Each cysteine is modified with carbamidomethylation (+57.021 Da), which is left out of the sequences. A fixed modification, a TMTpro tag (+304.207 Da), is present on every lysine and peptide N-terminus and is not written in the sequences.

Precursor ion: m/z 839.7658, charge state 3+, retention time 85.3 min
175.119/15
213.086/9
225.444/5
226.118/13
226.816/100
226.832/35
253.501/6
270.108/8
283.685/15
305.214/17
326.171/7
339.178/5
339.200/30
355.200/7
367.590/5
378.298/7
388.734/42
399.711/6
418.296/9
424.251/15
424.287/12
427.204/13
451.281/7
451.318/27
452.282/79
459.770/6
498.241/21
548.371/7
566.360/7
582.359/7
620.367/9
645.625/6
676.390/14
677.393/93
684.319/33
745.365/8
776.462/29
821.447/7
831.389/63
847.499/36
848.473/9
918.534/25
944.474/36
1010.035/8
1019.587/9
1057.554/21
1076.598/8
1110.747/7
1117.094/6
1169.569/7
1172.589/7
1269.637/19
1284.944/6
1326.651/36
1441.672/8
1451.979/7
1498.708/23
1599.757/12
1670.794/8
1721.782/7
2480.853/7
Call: FPQVAATGDGPDIIFWAHDR (confident, 99%)
Modified residues: only the fixed ones
Elemental formula: C110[13C]7H170N28[15N]2O32
Theoretical neutral mass: 2516.2773 Da
Matched intensity: 59%
Species: Escherichia coli
Fragment assignments:
y1	175.12
y3	427.20
y4	498.24
y5	684.32
y6	831.39
y7	944.47
y8	1057.55
y9	1172.59
y10	1269.64
y11	1326.65
y12	1441.67
y13	1498.71
y14	1599.76
y15	1670.79
b1	452.28
b3	677.39
b4	776.46
b5	847.50
b6	918.53
b7	1019.59
b8	1076.60
a1	424.29
int. PD	213.09
int. PQ	226.12
int. DGP	270.11
int. PDI	326.17
intact tag	305.21

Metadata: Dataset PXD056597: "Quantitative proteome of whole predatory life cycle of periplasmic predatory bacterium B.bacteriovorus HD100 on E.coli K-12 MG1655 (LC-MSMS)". The specimen is from Bdellovibrio bacteriovorus HD100. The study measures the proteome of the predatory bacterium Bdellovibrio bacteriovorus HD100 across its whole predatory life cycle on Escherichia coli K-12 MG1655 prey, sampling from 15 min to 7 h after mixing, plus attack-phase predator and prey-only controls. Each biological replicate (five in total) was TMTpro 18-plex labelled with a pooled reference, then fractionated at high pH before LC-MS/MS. Recorded for this sample: strain: HD100 and K-12 MG1655; material: cell pellet; genotype: wild type; medium: Ca/HEPES buffer. The protease here was trypsin. The measurements were made on Orbitrap Fusion Lumos.